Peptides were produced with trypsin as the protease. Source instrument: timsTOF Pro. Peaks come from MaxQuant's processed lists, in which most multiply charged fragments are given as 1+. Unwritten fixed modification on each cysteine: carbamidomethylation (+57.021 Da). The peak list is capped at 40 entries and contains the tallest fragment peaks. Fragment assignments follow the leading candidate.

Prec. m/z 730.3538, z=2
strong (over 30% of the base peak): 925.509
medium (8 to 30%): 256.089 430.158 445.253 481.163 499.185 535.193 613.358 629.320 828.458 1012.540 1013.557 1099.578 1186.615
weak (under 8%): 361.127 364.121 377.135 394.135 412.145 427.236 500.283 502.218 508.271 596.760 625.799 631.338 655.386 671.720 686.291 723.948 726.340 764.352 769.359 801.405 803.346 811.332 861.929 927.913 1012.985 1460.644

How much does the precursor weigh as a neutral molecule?
M = (m/z − 1.00728) × 2 = 1458.693 Da.

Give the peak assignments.
m/z 500.283: y4
m/z 613.358: y5
m/z 828.458: y7
m/z 925.509: y8
m/z 1012.540: y9
m/z 1099.578: y10
m/z 1186.615: y11
m/z 629.320: y12^2
m/z 535.193: b6
m/z 256.089: b3-H2O
m/z 430.158: b5-H2O

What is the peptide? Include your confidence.
- DSASSSPSQLEVPR, 0.99

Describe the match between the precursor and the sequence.
That is an error of -1.4 ppm, since the calculated m/z is 730.3548.

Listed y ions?
y4, y5, y7, y8, y9, y10, y11 and y12.

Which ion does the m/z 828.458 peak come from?
The ion y7 accounts for m/z 828.458: the last 7 residues (SQLEVPR), charge 1+.

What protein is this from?
Phospholipid-transporting ATPase IK (Atp8b3, Q6UQ17), residues 1319 to 1332.